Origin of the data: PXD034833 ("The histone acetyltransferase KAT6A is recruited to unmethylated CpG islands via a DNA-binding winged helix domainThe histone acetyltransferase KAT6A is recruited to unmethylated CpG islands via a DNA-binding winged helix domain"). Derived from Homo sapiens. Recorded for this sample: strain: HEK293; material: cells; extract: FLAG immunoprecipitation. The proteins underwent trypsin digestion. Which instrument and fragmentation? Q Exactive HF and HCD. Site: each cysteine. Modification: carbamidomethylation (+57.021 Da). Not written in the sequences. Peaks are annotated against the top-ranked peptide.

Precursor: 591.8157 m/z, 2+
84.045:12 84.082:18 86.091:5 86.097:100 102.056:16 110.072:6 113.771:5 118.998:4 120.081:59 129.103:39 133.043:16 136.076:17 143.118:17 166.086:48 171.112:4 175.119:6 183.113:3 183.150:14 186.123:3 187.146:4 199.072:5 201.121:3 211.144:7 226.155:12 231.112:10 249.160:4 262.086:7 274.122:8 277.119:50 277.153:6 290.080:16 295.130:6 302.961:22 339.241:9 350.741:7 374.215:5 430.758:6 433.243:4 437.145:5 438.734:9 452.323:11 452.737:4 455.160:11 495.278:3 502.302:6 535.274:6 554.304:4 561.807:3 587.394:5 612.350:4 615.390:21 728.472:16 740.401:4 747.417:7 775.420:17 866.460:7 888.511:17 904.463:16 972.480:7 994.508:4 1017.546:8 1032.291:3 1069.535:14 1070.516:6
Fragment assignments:
m/z 166.086: y1 +F
m/z 295.130: y2 +E
m/z 455.160: y3 +C
m/z 972.480: y7
m/z 1069.535: y8 +P
m/z 535.274: y8^2+
m/z 211.144: b2 +LP
m/z 339.241: b3 +K
m/z 452.323: b4 +L
m/z 615.390: b5 +Y
m/z 728.472: b6 +L
m/z 888.511: b7 +C
m/z 1017.546: b8 +E
m/z 277.119: y2-H2O
m/z 437.145: y3-H2O
m/z 183.150: a2
m/z 587.394: a5
m/z 226.155: int(PK)
m/z 249.160: int(LY-CO)
m/z 262.086: int(CE-CO)
m/z 274.122: int(LC)
m/z 277.153: int(LY)
m/z 290.080: int(CE)
m/z 502.302: int(PKLY)
m/z 775.420: int(PKLYLC)
m/z 84.045: immonium E-H2O
m/z 84.082: immonium K-NH3
m/z 86.097: immonium L/I
m/z 102.056: immonium E
m/z 120.081: immonium F
m/z 133.043: immonium C(cam)
m/z 136.076: immonium Y
Candidate peptides:
1) LPKLYLCEF 99%
Modifications: only the fixed ones
Elemental formula: C57H87N11O14S
Error: +1.2 ppm
Explained intensity: 71%
Bond coverage: 8 of 8
Neutral mass: 1181.617 Da
Termini: one end was not made by the enzyme
Residues whose order the peaks leave open: none